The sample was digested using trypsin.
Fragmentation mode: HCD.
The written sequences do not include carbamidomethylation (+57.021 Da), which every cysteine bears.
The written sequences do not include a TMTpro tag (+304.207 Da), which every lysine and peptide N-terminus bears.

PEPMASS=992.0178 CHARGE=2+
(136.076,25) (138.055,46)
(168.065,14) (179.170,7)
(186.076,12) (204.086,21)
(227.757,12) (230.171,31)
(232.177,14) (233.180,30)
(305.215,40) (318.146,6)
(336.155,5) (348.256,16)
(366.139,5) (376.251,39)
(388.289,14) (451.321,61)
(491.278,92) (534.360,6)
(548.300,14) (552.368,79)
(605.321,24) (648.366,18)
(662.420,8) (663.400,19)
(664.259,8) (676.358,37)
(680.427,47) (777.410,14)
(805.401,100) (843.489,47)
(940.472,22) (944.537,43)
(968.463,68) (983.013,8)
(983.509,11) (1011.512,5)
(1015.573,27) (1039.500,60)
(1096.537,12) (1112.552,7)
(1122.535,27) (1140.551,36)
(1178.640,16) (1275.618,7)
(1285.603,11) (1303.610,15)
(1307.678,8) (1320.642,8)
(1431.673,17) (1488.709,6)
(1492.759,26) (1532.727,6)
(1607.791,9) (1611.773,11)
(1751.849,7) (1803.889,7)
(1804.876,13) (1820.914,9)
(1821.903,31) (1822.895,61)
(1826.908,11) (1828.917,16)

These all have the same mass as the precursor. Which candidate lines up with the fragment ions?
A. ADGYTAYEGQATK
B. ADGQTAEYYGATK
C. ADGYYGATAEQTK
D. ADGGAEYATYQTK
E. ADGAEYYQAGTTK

D, sequence ADGGAEYATYQTK.

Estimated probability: 99%
Ion assignments:
| m/z | ion |
|---|---|
| 136.076 | Imm-Y |
| 305.215 | intact tag |
| 318.146 | internal YAT-H2O |
| 336.155 | internal YAT |
| 348.256 | a1 |
| 376.251 | b1 |
| 451.321 | y1 |
| 491.278 | b2 |
| 534.360 | y2-H2O |
| 548.300 | b3 |
| 552.368 | y2 |
| 605.321 | b4 |
| 648.366 | a5 |
| 662.420 | y3-H2O |
| 663.400 | y3-NH3 |
| 676.358 | b5 |
| 680.427 | y3 |
| 777.410 | a6 |
| 805.401 | b6 |
| 843.489 | y4 |
| 940.472 | a7 |
| 944.537 | y5 |
| 968.463 | b7 |
| 983.013 | p-H2O++ |
| 983.509 | p-NH3++ |
| 1011.512 | a8 |
| 1015.573 | y6 |
| 1039.500 | b8 |
| 1112.552 | a9 |
| 1122.535 | b9-H2O |
| 1140.551 | b9 |
| 1178.640 | y7 |
| 1275.618 | a10 |
| 1285.603 | b10-H2O |
| 1303.610 | b10 |
| 1307.678 | y8 |
| 1431.673 | b11 |
| 1492.759 | y11 |
| 1532.727 | b12 |
| 1607.791 | y12 |